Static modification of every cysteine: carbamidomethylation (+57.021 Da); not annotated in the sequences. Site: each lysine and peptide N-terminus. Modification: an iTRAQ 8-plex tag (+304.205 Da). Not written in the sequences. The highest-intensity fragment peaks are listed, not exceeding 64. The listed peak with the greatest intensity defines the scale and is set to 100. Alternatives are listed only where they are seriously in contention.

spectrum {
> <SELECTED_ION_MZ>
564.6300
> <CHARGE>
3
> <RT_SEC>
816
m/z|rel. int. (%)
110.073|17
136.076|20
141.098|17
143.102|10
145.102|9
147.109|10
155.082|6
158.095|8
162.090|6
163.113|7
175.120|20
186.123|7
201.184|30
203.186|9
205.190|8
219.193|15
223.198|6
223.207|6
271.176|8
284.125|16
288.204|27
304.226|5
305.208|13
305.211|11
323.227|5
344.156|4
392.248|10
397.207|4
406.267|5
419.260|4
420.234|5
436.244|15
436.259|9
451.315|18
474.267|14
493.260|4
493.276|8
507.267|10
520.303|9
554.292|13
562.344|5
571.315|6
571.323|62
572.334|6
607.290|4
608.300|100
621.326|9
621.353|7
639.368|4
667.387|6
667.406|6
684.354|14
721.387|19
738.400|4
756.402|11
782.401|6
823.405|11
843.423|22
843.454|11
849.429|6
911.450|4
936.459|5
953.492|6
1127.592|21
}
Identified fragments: 175.120: y1; 288.204: y2; 474.267: y4; 571.323: y5; 756.402: y7; 843.423: y8; 436.259: b1; 493.276: b2; 608.300: b3; 721.387: b4; 849.429: b5; 936.459: b6; 158.095: y1-NH3; 271.176: y2-NH3; 554.292: y5-NH3; 738.400: y7-H2O; 953.492: y9-H2O; 155.082: internal-PG; 284.125: internal-PGE; 397.207: internal-PGEI; 305.211: tag ion
Top candidate: MGDLQSGQPGEIR
Certainty: 0.99
Mods: only the fixed ones; Formula: C63[13C]7H118N21[15N]O24S; Calculated mass: 1690.8615 Da; Matched intensity: 48%; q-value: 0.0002; Stretches of unproven order: G7-Q8, G10-E11

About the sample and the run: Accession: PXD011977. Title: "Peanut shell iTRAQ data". The sample is from Arachis hypogaea. Proteolysis was carried out with trypsin. Data acquired on TripleTOF 5600.